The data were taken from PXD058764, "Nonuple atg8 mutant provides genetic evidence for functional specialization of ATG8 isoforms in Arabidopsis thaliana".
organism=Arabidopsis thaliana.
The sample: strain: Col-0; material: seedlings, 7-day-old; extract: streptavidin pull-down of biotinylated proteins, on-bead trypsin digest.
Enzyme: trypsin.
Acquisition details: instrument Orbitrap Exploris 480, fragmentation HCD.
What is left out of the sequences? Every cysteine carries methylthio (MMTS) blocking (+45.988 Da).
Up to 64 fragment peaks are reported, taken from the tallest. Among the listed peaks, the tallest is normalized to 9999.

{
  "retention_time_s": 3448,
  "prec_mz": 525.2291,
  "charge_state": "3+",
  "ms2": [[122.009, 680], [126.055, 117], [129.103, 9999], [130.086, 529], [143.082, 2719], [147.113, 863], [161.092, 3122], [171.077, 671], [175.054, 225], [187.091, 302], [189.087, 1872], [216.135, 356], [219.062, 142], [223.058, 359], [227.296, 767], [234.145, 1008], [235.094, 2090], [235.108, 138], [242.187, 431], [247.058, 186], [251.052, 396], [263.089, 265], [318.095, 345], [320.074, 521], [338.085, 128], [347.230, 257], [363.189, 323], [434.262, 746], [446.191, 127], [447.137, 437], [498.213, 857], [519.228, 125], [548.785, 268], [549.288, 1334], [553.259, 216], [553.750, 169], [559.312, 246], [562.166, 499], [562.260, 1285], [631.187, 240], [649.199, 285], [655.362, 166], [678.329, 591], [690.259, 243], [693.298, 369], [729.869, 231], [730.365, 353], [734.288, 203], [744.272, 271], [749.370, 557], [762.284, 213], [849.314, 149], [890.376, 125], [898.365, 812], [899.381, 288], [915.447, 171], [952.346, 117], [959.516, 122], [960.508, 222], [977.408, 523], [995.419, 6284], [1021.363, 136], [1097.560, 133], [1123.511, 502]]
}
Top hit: STCIKPCAEDSLSK, very strong, 99%
Calculated mass: 1572.6656 Da | Error: -0.1 ppm | Matched intensity: 81% | Cleavages seen: 12 of 13 | Measured neutral mass: 1572.665 Da | Order taken from the database: S1-T2
Explained peaks: 129.103: y1-H2O; 130.086: y1-NH3; 147.113: y1; 161.092: a2; 171.077: b2-H2O; 189.087: b2; 216.135: y2-H2O; 219.062: int. PC-CO; 223.058: int. TC-CO; 234.145: y2; 235.094: int. CI-CO; 242.187: int. IK; 247.058: int. PC; 251.052: int. TC; 263.089: int. CI; 318.095: int. PCA; 320.074: b3-H2O; 338.085: b3; 347.230: y3; 434.262: y4; 446.191: int. KPCA; 447.137: int. PCAE; 498.213: y9²⁺; 519.228: parent-H2O³⁺; 549.288: y5; 553.259: y10-H2O²⁺; 553.750: y10-NH3²⁺; 562.166: int. PCAED; 562.260: y10²⁺; 649.199: int. PCAEDS; 678.329: y6; 693.298: y12²⁺; 749.370: y7; 898.365: y8; 977.408: y9-H2O; 995.419: y9; 1123.511: y10